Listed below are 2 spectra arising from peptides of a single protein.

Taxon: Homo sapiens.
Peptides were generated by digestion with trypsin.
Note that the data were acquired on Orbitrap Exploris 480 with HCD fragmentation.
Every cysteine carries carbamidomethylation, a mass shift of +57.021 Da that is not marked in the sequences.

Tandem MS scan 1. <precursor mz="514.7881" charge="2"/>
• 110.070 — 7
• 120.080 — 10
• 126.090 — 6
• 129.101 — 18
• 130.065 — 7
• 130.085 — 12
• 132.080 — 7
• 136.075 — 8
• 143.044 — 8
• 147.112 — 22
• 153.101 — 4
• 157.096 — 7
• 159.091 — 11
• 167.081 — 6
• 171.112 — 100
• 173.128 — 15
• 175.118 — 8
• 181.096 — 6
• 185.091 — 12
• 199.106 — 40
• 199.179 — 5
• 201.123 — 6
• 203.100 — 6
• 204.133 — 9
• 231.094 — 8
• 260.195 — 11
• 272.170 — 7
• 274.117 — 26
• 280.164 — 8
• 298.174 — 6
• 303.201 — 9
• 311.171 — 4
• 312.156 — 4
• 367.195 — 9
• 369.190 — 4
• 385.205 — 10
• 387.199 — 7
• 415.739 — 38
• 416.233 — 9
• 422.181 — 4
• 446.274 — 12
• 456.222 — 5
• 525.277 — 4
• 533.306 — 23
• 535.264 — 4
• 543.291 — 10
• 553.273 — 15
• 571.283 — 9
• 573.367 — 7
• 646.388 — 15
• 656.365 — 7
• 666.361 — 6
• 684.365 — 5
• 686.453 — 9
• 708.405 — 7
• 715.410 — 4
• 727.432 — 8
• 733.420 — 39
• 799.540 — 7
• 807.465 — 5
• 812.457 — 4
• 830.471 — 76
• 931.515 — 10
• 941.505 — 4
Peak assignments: 147.112 y1, 260.195 y2, 446.274 y3, 533.306 y4, 646.388 y5, 733.420 y6, 830.471 y7, 415.739 y7^2+, 931.515 y8, 199.106 b2, 129.101 y1-H2O, 130.085 y1-NH3, 715.410 y6-H2O, 812.457 y7-H2O, 181.096 b2-H2O, 171.112 a2, 157.096 internal-PS-CO, 167.081 internal-PS-H2O, 173.128 internal-SI-CO, 185.091 internal-PS, 201.123 internal-SI, 274.117 internal-SW, 280.164 internal-PSI-H2O, 298.174 internal-PSI, 369.190 internal-ISW-H2O, 385.205 internal-PSIS, 387.199 internal-ISW, 571.283 internal-PSISW, 684.365 internal-PSISWL, 159.091 imm. W
Suggested sequence: PTPSISWLK
Probability: 99%
Next best: n/a

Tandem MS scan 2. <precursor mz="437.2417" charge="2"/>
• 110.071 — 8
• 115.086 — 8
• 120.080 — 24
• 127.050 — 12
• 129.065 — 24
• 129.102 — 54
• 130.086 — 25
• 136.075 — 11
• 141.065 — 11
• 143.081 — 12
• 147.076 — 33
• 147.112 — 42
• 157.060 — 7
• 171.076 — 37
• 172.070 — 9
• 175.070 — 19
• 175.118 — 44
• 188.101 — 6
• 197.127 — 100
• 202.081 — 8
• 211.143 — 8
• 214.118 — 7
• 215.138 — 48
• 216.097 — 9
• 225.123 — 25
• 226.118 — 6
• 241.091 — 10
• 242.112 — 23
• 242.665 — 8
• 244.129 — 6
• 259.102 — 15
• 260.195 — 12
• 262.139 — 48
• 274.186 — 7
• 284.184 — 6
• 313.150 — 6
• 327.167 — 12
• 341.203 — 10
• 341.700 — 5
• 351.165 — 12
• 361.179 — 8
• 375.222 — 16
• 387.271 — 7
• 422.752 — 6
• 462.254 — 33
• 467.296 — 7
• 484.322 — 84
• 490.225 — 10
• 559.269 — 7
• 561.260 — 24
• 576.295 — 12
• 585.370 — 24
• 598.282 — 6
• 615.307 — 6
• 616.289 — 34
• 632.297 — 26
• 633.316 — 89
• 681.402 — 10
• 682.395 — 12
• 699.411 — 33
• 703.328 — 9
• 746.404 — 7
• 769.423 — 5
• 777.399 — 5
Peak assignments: 175.118 y1, 274.186 y2, 387.271 y3, 484.322 y4, 242.665 y4^2+, 585.370 y5, 699.411 y6, 175.070 b2, 467.296 y4-NH3, 284.184 y5-H2O^2+, 681.402 y6-H2O, 341.203 y6-H2O^2+, 341.700 y6-NH3^2+, 769.423 y7-NH3, 157.060 b2-H2O, 147.076 a2, 313.150 internal-NTP
Suggested sequence: SSNTPLVR
Probability: 99%
Next best: n/a

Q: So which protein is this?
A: Fibroblast growth factor receptor 3 (FGFR3, P22607).

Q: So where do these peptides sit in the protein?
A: PTPSISWLK (182-190), SSNTPLVR (432-439).

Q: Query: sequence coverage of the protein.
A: Coverage: 17 of 806 residues, 2%.